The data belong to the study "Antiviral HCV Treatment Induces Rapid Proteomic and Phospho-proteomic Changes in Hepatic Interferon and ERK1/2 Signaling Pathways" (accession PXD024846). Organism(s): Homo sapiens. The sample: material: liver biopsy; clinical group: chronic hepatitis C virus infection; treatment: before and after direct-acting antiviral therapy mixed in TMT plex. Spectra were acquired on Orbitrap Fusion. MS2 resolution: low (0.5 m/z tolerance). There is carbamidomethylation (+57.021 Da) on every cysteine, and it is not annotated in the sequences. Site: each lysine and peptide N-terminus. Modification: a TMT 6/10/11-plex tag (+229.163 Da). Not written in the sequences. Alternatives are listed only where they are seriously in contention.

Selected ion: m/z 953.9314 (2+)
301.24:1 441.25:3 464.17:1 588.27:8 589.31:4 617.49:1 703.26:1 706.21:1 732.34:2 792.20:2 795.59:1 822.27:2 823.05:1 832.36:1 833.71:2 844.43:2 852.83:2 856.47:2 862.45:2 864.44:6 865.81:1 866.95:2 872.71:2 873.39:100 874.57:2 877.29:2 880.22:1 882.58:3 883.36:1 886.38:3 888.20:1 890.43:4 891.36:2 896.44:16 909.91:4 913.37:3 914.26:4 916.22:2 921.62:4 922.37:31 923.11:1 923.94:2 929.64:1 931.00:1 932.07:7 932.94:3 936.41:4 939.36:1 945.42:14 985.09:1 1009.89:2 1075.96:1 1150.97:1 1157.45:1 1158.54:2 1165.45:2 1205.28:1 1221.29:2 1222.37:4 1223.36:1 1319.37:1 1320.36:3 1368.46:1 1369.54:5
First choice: not identified